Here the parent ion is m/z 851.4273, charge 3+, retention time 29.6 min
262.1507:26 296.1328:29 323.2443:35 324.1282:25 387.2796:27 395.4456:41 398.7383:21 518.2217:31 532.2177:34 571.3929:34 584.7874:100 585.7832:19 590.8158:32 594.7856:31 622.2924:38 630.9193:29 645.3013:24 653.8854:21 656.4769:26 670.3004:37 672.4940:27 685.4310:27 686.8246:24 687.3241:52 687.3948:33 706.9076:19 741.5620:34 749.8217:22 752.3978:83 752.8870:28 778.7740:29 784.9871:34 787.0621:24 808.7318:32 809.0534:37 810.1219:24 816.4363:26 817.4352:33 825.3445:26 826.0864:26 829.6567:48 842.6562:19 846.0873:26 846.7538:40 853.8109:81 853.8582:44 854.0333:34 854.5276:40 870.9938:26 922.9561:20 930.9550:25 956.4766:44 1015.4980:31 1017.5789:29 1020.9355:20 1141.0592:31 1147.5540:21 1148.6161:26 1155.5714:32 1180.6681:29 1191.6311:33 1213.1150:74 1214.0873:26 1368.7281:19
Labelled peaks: y5 (571.39) | y6 +N (685.43) | y9 +GFQ (1017.58) | y10 +Y (1180.67) | y10 2+ (590.82) | y13 2+ +HGE (752.40) | y14 2+ +K (816.44) | y19 2+ (1155.57) | y20 3+ +N (808.73) | b4 (532.22) | b5 +L (645.30) | b10 2+ (622.29) | b11 2+ +E (686.82) | y7-NH3 2+ (398.74) | b9-H2O 2+ (584.79) | internal HGE (324.13)
Sequences that fit:
#1 KNC[Carbamidomethyl]ELFEKHGEYGFQNALIVR | confident
Elemental formula: C114H174N32O33S; Theoretical neutral mass: 2551.2642 Da; Bond coverage: 11 of 20

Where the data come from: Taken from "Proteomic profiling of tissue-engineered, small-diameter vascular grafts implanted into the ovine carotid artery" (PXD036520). The sample was obtained from Ovis aries. The peptides result from digestion with trypsin. What were the spectra measured on? timsTOF Pro.